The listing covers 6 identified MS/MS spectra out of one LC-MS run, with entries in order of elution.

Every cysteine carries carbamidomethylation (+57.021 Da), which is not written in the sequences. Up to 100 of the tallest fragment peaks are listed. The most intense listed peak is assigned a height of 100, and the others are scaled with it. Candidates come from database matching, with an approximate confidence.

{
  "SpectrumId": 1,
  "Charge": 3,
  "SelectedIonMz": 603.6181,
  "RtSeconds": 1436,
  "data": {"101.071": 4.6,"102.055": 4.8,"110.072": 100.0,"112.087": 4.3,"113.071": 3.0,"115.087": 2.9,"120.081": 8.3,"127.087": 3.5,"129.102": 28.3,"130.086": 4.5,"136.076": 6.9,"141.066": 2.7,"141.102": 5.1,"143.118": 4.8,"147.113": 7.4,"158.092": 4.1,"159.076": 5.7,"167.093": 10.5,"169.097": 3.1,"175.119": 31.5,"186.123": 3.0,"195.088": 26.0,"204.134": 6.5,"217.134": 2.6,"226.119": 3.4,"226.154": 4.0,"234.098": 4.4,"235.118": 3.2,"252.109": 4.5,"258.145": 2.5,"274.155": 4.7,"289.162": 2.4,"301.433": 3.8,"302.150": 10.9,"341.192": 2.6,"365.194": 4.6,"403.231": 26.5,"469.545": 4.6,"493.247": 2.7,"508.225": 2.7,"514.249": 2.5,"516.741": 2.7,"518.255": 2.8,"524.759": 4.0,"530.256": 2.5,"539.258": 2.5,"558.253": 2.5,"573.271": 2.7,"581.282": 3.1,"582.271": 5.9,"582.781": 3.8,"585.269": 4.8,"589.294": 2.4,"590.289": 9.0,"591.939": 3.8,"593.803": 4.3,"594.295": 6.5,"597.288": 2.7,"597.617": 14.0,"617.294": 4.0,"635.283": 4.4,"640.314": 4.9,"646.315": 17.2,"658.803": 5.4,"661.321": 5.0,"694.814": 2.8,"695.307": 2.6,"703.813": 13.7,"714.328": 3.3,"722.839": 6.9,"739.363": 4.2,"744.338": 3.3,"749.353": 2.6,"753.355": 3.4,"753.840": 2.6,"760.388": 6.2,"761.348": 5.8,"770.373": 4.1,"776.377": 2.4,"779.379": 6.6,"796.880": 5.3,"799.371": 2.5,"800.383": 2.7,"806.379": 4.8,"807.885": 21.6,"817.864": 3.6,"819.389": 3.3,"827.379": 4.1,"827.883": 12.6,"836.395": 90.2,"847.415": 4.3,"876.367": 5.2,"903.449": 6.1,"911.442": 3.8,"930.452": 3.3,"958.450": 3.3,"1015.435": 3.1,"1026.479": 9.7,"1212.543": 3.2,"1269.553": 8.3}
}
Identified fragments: 101.071 -> imm(Q); 102.055 -> imm(E); 110.072 -> imm(H); 112.087 -> imm(R-NH3); 120.081 -> imm(F); 158.092 -> y1-NH3; 167.093 -> a2; 175.119 -> y1; 195.088 -> b2; 234.098 -> b3-H2O; 252.109 -> b3; 365.194 -> b4; 403.231 -> y3; 493.247 -> b5; 508.225 -> y8-NH3²⁺; 516.741 -> y8²⁺; 518.255 -> y4; 524.759 -> b9²⁺; 573.271 -> b10-H2O²⁺; 582.271 -> b10²⁺; 585.269 -> y9²⁺; 597.617 -> precursor-H2O³⁺; 640.314 -> b6; 646.315 -> y5; 658.803 -> y10²⁺; 694.814 -> b12-H2O²⁺; 695.307 -> b12-NH3²⁺; 703.813 -> b12²⁺; 714.328 -> y11-NH3²⁺; 722.839 -> y11²⁺; 744.338 -> b13-H2O²⁺; 753.355 -> b13²⁺; 761.348 -> y6; 770.373 -> y12-H2O²⁺; 779.379 -> y12²⁺; 799.371 -> y13-NH3²⁺; 807.885 -> y13²⁺; 817.864 -> b14²⁺; 827.379 -> y14-H2O²⁺; 827.883 -> y14-NH3²⁺; 836.395 -> y14²⁺; 876.367 -> y7; 1015.435 -> y8-NH3
Putative peptide: HGGLQFHRDDQDVER
Certainty: 99%
Chemical formula: C75H113N27O26
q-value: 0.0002
Measured neutral mass: 1807.832 Da

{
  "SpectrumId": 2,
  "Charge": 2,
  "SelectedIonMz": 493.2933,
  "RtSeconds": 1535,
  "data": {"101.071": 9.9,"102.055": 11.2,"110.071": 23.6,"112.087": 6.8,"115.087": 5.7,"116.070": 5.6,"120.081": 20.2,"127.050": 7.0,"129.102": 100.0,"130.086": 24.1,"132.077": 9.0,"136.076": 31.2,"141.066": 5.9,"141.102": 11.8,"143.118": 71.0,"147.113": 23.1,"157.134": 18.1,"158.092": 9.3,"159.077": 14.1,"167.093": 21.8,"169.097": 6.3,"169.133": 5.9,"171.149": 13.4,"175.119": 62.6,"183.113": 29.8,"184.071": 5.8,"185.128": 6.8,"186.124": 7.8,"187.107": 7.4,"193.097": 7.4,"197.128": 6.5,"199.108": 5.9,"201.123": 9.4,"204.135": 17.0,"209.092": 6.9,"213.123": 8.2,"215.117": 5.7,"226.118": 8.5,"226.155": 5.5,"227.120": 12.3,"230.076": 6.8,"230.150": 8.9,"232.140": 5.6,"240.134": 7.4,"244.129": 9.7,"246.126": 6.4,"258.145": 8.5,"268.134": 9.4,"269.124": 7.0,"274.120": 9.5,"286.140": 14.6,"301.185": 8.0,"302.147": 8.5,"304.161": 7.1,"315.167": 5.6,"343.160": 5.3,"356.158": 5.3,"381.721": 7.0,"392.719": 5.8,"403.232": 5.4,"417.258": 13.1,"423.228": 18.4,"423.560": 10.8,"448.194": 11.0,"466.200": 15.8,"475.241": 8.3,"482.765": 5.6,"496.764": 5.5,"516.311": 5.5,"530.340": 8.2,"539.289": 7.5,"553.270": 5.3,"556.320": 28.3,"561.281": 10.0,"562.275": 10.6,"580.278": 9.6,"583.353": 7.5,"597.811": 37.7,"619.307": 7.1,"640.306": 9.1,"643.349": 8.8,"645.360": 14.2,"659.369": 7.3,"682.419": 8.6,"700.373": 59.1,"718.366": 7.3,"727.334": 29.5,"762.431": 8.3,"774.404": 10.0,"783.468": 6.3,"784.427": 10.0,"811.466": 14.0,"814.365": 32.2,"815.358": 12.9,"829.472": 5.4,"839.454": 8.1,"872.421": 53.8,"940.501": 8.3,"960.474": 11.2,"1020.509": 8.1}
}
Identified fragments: 102.055 -> imm(E); 112.087 -> imm(R-NH3); 157.134 -> a2; 158.092 -> y1-NH3; 175.119 -> y1; 185.128 -> b2; 304.161 -> y2; 392.719 -> y6-NH3²⁺; 403.232 -> y3; 516.311 -> y4; 583.353 -> b5; 645.360 -> y5; 682.419 -> b6; 783.468 -> a7; 784.427 -> y6-NH3; 811.466 -> b7
Putative peptide: ALREIVER
Certainty: 90%
Chemical formula: C42H76N14O13
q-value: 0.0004
Measured neutral mass: 984.572 Da

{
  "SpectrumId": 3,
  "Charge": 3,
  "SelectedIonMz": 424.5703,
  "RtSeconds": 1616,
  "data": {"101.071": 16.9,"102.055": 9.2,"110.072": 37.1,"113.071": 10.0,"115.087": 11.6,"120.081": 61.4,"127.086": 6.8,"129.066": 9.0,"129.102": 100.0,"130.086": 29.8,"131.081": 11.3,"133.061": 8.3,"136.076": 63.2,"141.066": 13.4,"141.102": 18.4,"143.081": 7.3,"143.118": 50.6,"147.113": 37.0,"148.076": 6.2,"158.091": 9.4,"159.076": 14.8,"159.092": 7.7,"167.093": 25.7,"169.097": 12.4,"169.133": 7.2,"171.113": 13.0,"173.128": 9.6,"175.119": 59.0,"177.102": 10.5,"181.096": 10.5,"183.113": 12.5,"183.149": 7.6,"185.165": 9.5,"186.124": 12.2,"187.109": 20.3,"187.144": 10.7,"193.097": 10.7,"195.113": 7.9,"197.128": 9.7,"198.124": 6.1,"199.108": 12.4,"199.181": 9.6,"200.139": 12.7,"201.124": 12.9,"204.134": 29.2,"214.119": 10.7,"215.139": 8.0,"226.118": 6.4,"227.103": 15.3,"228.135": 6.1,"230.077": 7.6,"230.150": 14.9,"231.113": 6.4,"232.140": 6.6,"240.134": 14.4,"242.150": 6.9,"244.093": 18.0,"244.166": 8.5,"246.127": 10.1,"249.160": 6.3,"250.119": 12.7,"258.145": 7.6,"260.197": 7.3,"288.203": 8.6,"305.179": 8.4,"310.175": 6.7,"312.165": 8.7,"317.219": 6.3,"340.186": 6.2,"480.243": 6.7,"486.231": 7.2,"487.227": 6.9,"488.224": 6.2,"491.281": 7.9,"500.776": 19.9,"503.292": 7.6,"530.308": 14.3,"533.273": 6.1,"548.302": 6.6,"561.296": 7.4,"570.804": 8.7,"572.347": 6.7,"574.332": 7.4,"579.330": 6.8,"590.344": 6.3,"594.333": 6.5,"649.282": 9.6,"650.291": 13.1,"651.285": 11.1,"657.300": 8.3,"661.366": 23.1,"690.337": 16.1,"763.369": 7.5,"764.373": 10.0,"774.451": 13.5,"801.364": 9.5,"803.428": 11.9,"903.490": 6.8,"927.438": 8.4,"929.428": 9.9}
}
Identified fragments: 102.055 -> imm(E); 129.102 -> y1-H2O; 130.086 -> y1-NH3; 143.118 -> a2; 147.113 -> y1; 171.113 -> b2; 244.166 -> a3; 480.243 -> b5-H2O; 500.776 -> y9²⁺; 503.292 -> y4; 570.804 -> y11-H2O²⁺; 574.332 -> y5; 661.366 -> y6; 774.451 -> y7; 903.490 -> y8
Putative peptide: LGTPELSAAERK
Certainty: 99%
Chemical formula: C54H94N16O19
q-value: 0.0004
Measured neutral mass: 1270.689 Da

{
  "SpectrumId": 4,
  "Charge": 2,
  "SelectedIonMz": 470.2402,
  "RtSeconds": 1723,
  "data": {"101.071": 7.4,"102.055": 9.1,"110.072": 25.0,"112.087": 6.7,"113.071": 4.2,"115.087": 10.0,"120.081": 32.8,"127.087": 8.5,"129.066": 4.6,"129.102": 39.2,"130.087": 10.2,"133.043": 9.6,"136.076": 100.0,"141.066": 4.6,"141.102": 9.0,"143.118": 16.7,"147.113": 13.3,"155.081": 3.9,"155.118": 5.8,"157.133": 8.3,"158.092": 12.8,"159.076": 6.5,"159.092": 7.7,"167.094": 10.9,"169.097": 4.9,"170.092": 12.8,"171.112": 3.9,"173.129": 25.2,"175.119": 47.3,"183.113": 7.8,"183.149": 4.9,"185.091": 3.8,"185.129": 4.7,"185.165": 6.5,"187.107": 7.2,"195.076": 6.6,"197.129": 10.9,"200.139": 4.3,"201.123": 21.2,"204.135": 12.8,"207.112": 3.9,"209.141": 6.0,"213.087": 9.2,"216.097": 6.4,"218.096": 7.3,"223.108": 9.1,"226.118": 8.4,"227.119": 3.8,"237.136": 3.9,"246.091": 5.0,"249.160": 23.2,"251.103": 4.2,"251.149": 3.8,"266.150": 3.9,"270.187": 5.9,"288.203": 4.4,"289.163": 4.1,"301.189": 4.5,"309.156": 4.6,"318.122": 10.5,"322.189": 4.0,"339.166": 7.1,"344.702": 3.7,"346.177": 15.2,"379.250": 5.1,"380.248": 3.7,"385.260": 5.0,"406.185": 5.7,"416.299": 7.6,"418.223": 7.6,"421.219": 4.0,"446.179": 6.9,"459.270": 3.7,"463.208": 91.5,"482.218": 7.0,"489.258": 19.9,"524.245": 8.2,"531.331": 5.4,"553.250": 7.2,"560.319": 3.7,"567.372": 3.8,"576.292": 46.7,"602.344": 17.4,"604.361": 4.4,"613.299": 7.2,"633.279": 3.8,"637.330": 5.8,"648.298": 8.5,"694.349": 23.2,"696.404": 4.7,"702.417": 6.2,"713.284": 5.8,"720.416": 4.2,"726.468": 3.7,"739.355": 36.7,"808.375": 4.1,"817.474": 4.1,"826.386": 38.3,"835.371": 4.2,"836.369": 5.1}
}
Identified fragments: 101.071 -> int. GA-CO; 112.087 -> imm(R-NH3); 129.066 -> int. GA; 133.043 -> imm(C(cam)); 136.076 -> imm(Y); 143.118 -> int. IG-CO; 158.092 -> y1-NH3; 171.112 -> int. IG; 173.129 -> a2; 175.119 -> y1; 183.113 -> b2-H2O; 201.123 -> b2; 223.108 -> int. SY-CO; 251.103 -> int. SY; 318.122 -> y2-NH3; 346.177 -> b3-H2O; 406.185 -> y3; 446.179 -> y4-NH3; 463.208 -> y4; 576.292 -> y5; 739.355 -> y6; 808.375 -> y7-H2O; 826.386 -> y7
Putative peptide: LSYIGACR
Certainty: 99%
Chemical formula: C40H66N12O12S
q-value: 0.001
Measured neutral mass: 938.466 Da

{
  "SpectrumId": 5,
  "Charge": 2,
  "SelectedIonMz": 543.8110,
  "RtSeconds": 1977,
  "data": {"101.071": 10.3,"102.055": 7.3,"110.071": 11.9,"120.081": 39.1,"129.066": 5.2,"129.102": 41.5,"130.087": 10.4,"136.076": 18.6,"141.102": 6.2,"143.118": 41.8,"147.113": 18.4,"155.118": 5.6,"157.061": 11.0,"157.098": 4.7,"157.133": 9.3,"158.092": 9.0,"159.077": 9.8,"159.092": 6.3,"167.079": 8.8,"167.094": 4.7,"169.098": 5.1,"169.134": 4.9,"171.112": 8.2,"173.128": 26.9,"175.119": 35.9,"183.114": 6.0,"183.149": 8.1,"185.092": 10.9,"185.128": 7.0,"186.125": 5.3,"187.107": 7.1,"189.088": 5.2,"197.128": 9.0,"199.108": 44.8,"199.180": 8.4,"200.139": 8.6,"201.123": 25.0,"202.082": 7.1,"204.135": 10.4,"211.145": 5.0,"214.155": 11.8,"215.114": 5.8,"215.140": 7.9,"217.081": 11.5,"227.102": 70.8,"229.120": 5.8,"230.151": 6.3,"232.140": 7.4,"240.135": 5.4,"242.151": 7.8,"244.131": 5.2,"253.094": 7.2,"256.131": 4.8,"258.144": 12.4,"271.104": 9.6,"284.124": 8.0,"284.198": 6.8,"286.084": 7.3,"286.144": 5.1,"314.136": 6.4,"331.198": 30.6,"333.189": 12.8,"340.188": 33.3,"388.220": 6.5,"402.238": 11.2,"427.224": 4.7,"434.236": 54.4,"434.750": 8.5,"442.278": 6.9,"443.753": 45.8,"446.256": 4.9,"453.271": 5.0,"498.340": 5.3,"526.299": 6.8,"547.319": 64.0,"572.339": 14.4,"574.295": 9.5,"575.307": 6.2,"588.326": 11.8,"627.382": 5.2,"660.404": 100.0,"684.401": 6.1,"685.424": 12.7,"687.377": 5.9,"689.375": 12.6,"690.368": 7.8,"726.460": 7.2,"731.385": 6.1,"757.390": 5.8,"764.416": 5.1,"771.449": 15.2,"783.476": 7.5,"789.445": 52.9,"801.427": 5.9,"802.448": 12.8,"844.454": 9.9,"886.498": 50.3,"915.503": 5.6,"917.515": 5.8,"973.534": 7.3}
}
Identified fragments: 102.055 -> imm(E); 158.092 -> y1-NH3; 173.128 -> a2; 175.119 -> y1; 183.114 -> b2-H2O; 201.123 -> b2; 215.114 -> y2-NH3; 232.140 -> y2; 314.136 -> int. SPE; 333.189 -> y3; 340.188 -> int. PEL; 434.236 -> y4; 434.750 -> y8-H2O²⁺; 443.753 -> y8²⁺; 453.271 -> int. PELL; 547.319 -> y5; 660.404 -> y6; 789.445 -> y7; 886.498 -> y8; 973.534 -> y9
Putative peptide: LSPELLTTGR
Certainty: 99%
Chemical formula: C47H83N13O16
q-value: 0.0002
Measured neutral mass: 1085.607 Da

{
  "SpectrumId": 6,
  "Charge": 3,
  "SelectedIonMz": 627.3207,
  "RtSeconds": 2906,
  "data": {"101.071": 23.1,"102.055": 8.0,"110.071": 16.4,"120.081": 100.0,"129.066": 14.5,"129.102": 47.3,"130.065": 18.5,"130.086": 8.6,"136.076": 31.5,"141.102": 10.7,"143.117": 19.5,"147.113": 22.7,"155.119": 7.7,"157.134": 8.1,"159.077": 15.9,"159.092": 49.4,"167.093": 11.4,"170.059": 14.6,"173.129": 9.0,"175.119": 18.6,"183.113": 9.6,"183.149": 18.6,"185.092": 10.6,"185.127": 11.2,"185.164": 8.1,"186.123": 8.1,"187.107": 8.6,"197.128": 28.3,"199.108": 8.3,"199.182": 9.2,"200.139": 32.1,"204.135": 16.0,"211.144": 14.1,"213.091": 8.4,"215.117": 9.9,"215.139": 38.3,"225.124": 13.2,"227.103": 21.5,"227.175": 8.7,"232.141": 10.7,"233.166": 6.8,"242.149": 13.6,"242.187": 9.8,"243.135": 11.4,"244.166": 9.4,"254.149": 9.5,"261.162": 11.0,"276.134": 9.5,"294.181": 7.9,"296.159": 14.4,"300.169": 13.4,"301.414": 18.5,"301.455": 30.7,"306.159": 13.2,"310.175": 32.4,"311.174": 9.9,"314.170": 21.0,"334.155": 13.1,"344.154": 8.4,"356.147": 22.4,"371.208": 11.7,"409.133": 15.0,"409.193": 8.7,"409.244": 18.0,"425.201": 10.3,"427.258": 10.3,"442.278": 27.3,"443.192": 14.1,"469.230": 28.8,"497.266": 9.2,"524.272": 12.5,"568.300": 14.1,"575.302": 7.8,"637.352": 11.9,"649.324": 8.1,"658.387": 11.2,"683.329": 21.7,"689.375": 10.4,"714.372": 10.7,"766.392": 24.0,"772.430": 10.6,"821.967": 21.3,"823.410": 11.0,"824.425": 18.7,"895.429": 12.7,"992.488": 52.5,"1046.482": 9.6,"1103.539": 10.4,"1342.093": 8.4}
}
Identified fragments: 101.071 -> imm(Q); 102.055 -> a1; 120.081 -> imm(F); 129.102 -> y1-H2O; 130.086 -> y1-NH3; 136.076 -> imm(Y); 147.113 -> y1; 159.092 -> imm(W); 215.139 -> a2; 225.124 -> b2-H2O; 243.135 -> b2; 296.159 -> b3-H2O; 310.175 -> y2; 314.170 -> b3; 356.147 -> int. PEE; 371.208 -> int. ALW; 409.244 -> b4-H2O; 425.201 -> y3; 427.258 -> b4; 469.230 -> int. PEEL; 524.272 -> y4; 568.300 -> int. PEELV; 637.352 -> y5; 766.392 -> y6; 895.429 -> y7; 992.488 -> y8; 1103.539 -> y9-NH3
Putative peptide: EIALWFQPEELVDYK
Certainty: 99%
Chemical formula: C90H130N18O26
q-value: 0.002
Measured neutral mass: 1878.940 Da

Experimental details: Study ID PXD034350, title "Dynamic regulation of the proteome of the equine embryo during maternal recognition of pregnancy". Sample organism: Equus caballus. Embryo samples concentrated on 10K Amicon filters, short SDS-PAGE, in-gel reduction, alkylation, LysC and trypsin digestion; nano-LC on a 50 cm C18 EasySpray column coupled to a Q Exactive HF-X, data-dependent acquisition, MaxQuant analysis. The sample: material: embryo (conceptus). Protease: trypsin. Fragmentation was done with HCD.